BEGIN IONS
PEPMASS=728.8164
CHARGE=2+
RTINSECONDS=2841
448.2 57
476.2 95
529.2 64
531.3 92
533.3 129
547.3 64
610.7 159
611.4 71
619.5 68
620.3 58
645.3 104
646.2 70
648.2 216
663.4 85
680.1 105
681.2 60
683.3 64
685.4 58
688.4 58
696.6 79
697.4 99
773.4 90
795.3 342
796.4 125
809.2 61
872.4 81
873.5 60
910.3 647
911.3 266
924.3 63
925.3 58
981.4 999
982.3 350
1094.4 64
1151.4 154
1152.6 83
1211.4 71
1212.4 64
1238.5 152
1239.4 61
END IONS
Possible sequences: {"MSSGLADFDGDDVK": 0.99}
Chemical formula: C60H93N15O25S | Theoretical neutral mass: 1455.6188 Da | Error: -0.4 ppm | Protein match: RNA helicase (TCDM_04204, V5B1V6) | Location: 1-14 | Taxon: Trypanosoma cruzi
Explained peaks: {"y9+": 981.4, "y8+": 910.3, "y9+ isotope": 982.3, "y7+": 795.3, "y8+ isotope": 911.3, "y6+": 648.2, "y12-H2O++": 610.7, "y11+": 1151.4, "y12+": 1238.5, "y5+": 533.3, "y7+ isotope": 796.4, "y4+ or b5+": 476.2, "y13++": 663.4, "y11+ isotope": 1152.6, "b12+": 1211.4, "b6-H2O+": 529.2, "b6+": 547.3, "y10+": 1094.4, "b12+ isotope": 1212.4, "b9+": 924.3, "b8+": 809.2, "y12+ isotope": 1239.4, "a5+": 448.2}

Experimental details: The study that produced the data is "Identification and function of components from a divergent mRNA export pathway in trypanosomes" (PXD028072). The sample is from Trypanosoma cruzi Dm28c. The sample: strain: Dm28c; treatment: pull-down bait TcSub2. The proteins were cleaved with trypsin. Measured on LTQ Orbitrap XL ETD. Fragment masses are of low resolution, good to about 0.5 m/z.